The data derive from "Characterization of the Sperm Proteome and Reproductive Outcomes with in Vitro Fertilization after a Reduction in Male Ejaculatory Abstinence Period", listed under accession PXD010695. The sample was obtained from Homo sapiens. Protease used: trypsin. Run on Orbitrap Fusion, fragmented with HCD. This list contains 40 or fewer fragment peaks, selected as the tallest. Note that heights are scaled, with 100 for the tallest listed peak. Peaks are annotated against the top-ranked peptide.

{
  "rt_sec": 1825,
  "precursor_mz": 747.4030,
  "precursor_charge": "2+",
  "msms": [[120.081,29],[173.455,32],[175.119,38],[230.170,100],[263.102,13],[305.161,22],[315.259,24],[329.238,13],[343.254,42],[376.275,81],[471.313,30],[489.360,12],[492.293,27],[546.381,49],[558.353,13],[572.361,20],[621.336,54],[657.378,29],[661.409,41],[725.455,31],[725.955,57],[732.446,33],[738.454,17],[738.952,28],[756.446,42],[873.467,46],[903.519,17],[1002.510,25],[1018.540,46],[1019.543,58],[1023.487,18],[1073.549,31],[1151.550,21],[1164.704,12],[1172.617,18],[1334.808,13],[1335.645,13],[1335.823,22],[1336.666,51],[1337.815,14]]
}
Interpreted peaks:
y1: 175.119
y4: 492.293
y5: 621.336
y8: 1023.487
y9: 1151.550
b1: 343.254
b2: 471.313
b3: 572.361
b5: 873.467
b6: 1002.510
b7: 1073.549
b8: 1172.617
y2-17: 305.161
a1: 315.259
imm. F: 120.081
whole tag: 230.170
First choice: [TMT6plex]-LQTWDEAVFR
Confidence in the match: 99%
Modifications: a TMT 6/10/11-plex tag on the N-terminus
Molecular formula: C66[13C]4H105N16[15N]O19
Theoretical neutral mass: 1492.7877 Da
Backbone bonds with an ion: 8 of 9
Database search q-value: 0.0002
Protein: Antiviral innate immune response receptor RIG-I (RIGI, O95786)
Measured neutral mass: 1492.791 Da
Order taken from the database: W4-D5